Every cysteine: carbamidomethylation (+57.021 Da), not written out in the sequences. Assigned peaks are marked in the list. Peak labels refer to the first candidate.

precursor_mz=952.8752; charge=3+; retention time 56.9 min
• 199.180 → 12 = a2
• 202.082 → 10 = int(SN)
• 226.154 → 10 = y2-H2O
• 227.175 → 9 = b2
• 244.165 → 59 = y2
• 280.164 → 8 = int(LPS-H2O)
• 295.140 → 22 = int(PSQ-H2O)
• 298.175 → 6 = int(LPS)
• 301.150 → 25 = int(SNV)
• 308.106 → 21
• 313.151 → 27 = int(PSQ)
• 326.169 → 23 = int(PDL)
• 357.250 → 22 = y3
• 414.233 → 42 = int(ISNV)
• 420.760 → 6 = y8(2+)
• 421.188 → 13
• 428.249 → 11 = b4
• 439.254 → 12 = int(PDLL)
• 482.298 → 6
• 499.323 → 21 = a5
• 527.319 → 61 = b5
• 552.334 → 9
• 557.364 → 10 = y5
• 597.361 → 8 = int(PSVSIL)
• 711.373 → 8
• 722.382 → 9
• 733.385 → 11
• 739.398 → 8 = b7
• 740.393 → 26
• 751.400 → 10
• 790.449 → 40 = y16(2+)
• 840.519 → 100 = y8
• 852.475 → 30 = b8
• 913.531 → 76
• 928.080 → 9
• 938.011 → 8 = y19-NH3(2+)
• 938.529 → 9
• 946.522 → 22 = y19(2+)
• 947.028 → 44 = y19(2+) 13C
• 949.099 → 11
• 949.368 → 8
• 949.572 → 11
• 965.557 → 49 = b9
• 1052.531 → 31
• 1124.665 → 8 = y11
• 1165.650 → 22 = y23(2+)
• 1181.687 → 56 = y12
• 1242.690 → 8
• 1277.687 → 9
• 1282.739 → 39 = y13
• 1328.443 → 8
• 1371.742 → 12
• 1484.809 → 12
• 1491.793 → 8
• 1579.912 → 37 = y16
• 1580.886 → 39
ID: IISNVPDLLPSQPSLTGGNLPSVSILPK
Certainty: 0.99
Modifications: none
Molecular formula: C129H218N32O40
Calculated mass: 2855.6008 Da
Error: +1.0 ppm
Intensity explained: 70%
Bond coverage: 14 of 27
Source protein: Uncharacterized protein (NEZAVI_LOCUS11039, A0A9P0MP64)
Protein positions: 572-599
Protein's organism: Nezara viridula
Observed mass: 2855.604 Da
Residues the ladder does not order: S3-N4, P6-D7, P10-Q12, P13-L15, G18-L20, P21-V23, S24-I25, P27-K28

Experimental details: The sample under study is from Nezara viridula. Recorded for this sample: material: salivary glands; sex and stage: mature female; extract: soluble protein extract, trypsin digest. Proteins were cut into peptides with trypsin. Acquisition was done on Q Exactive Plus.